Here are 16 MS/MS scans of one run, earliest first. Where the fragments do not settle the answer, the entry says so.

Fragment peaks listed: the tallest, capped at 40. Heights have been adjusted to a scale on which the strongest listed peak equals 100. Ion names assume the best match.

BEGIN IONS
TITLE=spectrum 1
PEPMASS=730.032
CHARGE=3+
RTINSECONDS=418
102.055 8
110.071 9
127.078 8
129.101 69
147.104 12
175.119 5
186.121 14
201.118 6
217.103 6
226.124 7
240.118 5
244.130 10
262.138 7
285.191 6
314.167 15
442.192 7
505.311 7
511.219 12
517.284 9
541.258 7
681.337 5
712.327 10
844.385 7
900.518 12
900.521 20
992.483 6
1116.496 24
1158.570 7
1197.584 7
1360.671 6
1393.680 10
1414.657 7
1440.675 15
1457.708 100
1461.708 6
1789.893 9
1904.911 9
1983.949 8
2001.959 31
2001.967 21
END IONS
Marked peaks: y2 +DK (262.14), y8 (900.52), y12 (1360.67), y13 +T (1461.71), y16 +TQV (1789.89), y17 +D (1904.91), y18 +P (2001.96), b2 +GK (186.12), y2-H2O (244.13), y18-H2O (1983.95), y18-H2O 2+ (992.48), int(PDTQ) (442.19), imm. E (102.06)
Match: GKPDTQVTSDEEPSKLNVDK via the M+1 peak (high)

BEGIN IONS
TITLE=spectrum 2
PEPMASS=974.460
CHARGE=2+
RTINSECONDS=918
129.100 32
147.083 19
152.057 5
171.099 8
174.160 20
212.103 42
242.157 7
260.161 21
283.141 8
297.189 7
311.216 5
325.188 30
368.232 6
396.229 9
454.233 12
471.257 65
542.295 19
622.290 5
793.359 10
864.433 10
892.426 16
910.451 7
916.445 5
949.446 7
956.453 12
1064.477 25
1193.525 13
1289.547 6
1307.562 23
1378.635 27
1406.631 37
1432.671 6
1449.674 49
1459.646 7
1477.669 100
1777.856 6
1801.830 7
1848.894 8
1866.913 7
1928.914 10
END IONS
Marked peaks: y2 +IQ (260.16), y4 +PN (471.26), y5 +A (542.30), b6 (622.29), b8 +GN (793.36), b9 +V (892.43), b10 +G (949.45), b11 +D (1064.48), b12 +E (1193.53), b14 +GG (1307.56), b15 +V (1406.63), b16 +A (1477.67), b19 +PNI (1801.83), y4-NH3 (454.23), b14-H2O (1289.55), b16-H2O (1459.65), a9 (864.43), a15 (1378.64), a16 (1449.67), int(PN) (212.10), int(APN) (283.14), int(PNI) (325.19)
Match: RYGSSAGNVGDEGGVAPNIQ (very high)

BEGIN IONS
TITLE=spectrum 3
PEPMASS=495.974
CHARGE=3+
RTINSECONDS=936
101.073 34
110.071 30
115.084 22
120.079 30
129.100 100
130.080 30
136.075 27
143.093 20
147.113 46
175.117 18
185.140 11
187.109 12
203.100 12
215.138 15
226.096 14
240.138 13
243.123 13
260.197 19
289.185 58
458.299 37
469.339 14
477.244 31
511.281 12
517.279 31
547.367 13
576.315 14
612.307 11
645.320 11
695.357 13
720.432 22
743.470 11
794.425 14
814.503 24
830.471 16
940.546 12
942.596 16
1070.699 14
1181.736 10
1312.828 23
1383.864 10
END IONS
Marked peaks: y1 +K (147.11), y2 +L (260.20), y7 (743.47), y8 +A (814.50), y9 +K (942.60), y10 +K (1070.70), y12 +IE (1312.83), y13 +A (1383.86), y4-NH3 (469.34), y11-H2O (1181.74)
Match: TAIEKKAADALLLK via the M+1 peak (very high)

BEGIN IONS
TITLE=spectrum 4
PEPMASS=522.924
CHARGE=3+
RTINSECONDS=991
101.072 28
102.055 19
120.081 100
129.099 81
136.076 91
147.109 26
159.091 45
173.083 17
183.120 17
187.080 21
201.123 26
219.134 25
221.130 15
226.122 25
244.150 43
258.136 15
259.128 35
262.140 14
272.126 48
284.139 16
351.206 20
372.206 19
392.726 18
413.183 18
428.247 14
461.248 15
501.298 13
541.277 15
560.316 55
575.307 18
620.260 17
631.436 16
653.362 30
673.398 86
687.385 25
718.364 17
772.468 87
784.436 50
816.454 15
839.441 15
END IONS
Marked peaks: y4 (501.30), y5 +W (687.39), y6 +P (784.44), y6 2+ (392.73), b5 (620.26), a2 (221.13), int(PWE) (413.18), int(PWEK) (541.28), imm. Q (101.07), imm. E (102.06), imm. F (120.08), imm. Y (136.08), imm. W (159.09)
Match: FTNQEYPWEKPK (moderate)

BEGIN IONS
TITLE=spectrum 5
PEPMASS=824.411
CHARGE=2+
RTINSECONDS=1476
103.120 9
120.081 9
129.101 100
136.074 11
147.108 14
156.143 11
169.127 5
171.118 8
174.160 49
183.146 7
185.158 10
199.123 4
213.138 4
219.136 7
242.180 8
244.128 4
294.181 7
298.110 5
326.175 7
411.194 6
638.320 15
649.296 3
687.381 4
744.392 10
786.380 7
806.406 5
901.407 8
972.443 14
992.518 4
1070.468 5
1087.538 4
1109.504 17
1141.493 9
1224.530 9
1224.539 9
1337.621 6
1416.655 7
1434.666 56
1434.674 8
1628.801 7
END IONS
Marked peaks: y2 +FK (294.18), y7 (786.38), y8 +D (901.41), y9 +A (972.44), y10 +H (1109.50), y11 +D (1224.53), y12 +L (1337.62), y13 +P (1434.67), y1-H2O (129.10), y13-H2O (1416.66), int(PLDHAD) (649.30), imm. F (120.08), imm. Y (136.07)
Match: LVPLDHADSNYGAFK via the M+1 peak (very high)

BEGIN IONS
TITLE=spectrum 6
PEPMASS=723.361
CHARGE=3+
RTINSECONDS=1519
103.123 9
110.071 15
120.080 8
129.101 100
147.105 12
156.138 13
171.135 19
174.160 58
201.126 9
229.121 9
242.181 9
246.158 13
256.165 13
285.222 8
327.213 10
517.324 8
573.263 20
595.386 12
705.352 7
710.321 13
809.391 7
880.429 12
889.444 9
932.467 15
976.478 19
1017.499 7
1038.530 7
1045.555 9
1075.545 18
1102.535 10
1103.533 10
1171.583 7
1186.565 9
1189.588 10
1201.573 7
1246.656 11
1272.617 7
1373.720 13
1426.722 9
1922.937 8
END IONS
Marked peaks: y2 +AR (246.16), y5 +PDD (573.26), y6 +H (710.32), y7 +V (809.39), y8 +A (880.43), b9 (1017.50), b11 +TA (1189.59), b18 (1922.94), b11-H2O (1171.58), a3 (327.21), imm. H (110.07), imm. F (120.08)
Match: TRPETIFGDTAVAVHPDDAR (high)

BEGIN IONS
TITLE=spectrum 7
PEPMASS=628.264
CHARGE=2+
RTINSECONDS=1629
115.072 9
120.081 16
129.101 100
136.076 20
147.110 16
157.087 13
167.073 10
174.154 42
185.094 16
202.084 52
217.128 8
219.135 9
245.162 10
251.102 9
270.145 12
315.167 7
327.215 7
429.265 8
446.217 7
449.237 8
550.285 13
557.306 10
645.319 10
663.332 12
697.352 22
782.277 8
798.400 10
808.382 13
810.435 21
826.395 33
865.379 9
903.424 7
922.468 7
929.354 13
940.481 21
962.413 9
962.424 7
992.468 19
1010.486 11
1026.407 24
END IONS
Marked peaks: y6 (782.28), y7 +F (929.35), y8 +P (1026.41), y1-H2O (129.10), y8-CH4SO (962.41), imm. F (120.08)
Match: DLPFEM(+15.99)DDEK via the M+1 peak (high)

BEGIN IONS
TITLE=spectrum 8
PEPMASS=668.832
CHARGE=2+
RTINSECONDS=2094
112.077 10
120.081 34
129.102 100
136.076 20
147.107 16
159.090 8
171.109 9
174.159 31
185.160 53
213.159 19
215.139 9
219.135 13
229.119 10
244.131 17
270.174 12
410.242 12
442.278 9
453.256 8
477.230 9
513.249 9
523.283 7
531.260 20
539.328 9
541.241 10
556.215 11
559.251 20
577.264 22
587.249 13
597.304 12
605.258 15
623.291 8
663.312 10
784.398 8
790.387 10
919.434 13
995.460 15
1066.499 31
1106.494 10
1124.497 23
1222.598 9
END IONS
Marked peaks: y4 (477.23), y5 +W (663.31), y8 +GFQ (995.46), y9 +E (1124.50), b2 +LV (213.16), y2-NH3 (244.13), y9-H2O (1106.49), int(WTDK) (531.26), imm. F (120.08), imm. W (159.09)
Match: LVEGFQWTDKN (high)

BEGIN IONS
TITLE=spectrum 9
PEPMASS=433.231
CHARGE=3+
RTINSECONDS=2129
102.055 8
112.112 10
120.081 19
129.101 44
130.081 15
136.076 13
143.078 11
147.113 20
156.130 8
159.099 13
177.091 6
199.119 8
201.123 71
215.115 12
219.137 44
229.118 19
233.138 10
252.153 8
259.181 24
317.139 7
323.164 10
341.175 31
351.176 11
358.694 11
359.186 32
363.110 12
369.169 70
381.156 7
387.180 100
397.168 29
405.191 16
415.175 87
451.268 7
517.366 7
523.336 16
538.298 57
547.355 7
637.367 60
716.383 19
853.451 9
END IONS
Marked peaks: y1 +K (147.11), y6 (716.38), y6 2+ (358.69), y7 +H (853.45), y1-H2O (129.10), a1 (112.11), a2 (259.18), imm. E (102.06), imm. F (120.08)
Match: (+26.02)-LFTGHPETLEK (very low)

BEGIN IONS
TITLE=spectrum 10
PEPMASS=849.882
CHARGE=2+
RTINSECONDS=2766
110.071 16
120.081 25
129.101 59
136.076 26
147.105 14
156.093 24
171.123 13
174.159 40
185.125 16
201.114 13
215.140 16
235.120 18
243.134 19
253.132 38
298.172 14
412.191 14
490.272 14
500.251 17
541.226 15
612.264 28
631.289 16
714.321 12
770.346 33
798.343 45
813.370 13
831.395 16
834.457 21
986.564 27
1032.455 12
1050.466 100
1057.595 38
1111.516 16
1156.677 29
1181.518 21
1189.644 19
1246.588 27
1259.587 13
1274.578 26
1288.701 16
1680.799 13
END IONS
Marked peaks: y2 +PH (253.13), y10 (1050.47), y11 +M (1181.52), y2-H2O (235.12), y10-H2O (1032.46), b5-H2O (500.25), b6-H2O (631.29), int(PGGAEE) (541.23), imm. H (110.07), imm. Y (136.08)
Match: YGPSLMPGGAEEAWPH (low)

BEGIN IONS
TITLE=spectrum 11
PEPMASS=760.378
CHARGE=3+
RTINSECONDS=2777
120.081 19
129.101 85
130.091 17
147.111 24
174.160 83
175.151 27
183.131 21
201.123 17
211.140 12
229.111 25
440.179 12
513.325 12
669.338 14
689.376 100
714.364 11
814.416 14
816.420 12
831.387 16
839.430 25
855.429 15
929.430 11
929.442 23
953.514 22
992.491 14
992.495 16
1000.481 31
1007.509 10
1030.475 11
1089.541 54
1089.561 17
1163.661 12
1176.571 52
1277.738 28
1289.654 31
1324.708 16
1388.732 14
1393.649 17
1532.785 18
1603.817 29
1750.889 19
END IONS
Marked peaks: y1 +K (147.11), y7 (855.43), y8 +H (992.49), y9 +P (1089.54), y10 +S (1176.57), y11 +I (1289.65), y12 +V (1388.73), y14 +GS (1532.79), y15 +A (1603.82), y16 +F (1750.89), y1-H2O (129.10), b5-NH3 (440.18), a2 (201.12), imm. F (120.08)
Match: LDGGNAFAGSVISPHYDSMLVK via the M+1 peak (high)

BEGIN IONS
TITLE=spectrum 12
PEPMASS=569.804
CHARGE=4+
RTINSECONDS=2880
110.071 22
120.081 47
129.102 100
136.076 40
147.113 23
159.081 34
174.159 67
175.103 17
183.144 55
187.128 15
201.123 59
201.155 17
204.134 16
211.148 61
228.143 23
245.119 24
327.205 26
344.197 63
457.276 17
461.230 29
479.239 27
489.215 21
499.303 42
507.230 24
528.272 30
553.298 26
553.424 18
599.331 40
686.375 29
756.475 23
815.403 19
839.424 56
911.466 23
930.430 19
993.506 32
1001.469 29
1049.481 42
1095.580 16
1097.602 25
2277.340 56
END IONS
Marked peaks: y5 (599.33), y7 +TN(+0.98) (815.40), y8 +D (930.43), y9 +A (1001.47), b6 (528.27), b9 +PVD (839.42), imm. H (110.07)
Match: KDGGLGPVDIPLIADTN(+0.98)HSLSR (high)

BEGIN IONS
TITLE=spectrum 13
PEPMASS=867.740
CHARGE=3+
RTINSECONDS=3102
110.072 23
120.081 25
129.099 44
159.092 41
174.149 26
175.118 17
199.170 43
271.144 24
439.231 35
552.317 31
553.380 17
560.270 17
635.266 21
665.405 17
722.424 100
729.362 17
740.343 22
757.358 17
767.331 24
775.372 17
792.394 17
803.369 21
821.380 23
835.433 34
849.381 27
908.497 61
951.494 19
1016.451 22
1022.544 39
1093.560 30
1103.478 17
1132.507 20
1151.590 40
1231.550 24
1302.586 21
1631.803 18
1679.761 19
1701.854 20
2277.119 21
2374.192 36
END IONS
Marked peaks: y1 +R (175.12), y3 +TY (439.23), y4 +I (552.32), y5 +L (665.41), y6 +G (722.42), y7 +W (908.50), y8 +N (1022.54), y9 +E (1151.59), b7 (740.34), b9 +EF (1016.45), b10 +S (1103.48), b12 +AG (1231.55), b13 +A (1302.59), imm. H (110.07), imm. F (120.08), imm. W (159.09)
Match: MDSVAVHEFSAGAM(+15.99)ENWGLITYR via the M+1 peak (very high)

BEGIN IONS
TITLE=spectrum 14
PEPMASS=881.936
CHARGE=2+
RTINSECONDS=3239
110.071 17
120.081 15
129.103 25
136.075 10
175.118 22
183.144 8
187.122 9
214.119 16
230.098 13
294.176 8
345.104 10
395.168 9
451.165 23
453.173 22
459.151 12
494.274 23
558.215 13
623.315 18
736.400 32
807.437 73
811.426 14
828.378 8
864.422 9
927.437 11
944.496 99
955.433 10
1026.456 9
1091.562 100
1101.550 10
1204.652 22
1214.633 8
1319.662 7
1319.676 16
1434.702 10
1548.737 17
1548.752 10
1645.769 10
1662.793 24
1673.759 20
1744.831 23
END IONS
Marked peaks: y1 +R (175.12), y4 +GVY (494.27), y5 +E (623.32), y6 +L (736.40), y7 +A (807.44), y8 +H (944.50), y9 +F (1091.56), y10 +I (1204.65), y11 +D (1319.68), y12 +D (1434.70), y13 +N (1548.74), y14 +N (1662.79), b2 +VN (214.12), b5 +NDD (558.22), b8 +IFH (955.43), b9 +A (1026.46), y14-NH3 (1645.77), a8 (927.44), int(NDD) (345.10), int(NNDD) (459.15), imm. H (110.07), imm. F (120.08), imm. Y (136.08)
Match: VNNDDIFHALEGVYR via the M+1 peak (very high)

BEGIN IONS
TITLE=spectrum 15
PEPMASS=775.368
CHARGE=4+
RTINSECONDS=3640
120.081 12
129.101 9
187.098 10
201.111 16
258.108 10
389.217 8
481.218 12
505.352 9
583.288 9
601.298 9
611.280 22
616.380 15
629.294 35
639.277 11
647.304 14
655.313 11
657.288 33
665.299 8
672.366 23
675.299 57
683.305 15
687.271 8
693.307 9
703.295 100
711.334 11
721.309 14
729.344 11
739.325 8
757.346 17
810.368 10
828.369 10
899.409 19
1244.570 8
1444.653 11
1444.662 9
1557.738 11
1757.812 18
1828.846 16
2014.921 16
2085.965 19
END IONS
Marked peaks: y6 (672.37), y11 (1244.57), y13 +AE (1444.65), y14 +L (1557.74), y16 +AE (1757.81), y17 +A (1828.85), y19 +DA (2014.92), y20 +A (2085.97), b6 (757.35), b7 +A (828.37), b8 +A (899.41), y1-H2O (129.10), b6-H2O (739.33), b7-H2O (810.37), a6 (729.34), int(ADA) (258.11)
Match: ELEQEQAAIADAAAELAEDAEEQPADNKK via the M+1 peak (high)

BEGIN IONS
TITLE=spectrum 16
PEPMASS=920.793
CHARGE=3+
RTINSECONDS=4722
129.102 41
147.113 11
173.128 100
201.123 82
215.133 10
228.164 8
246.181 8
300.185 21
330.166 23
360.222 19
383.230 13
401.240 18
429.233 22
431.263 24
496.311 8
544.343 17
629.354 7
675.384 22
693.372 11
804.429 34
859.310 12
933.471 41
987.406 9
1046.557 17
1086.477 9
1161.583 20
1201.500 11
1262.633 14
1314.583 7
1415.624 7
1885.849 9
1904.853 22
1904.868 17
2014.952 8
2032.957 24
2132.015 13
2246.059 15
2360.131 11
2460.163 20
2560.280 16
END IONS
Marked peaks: -
Match: unassigned

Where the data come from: The protein sample was treated with trypsin for digestion.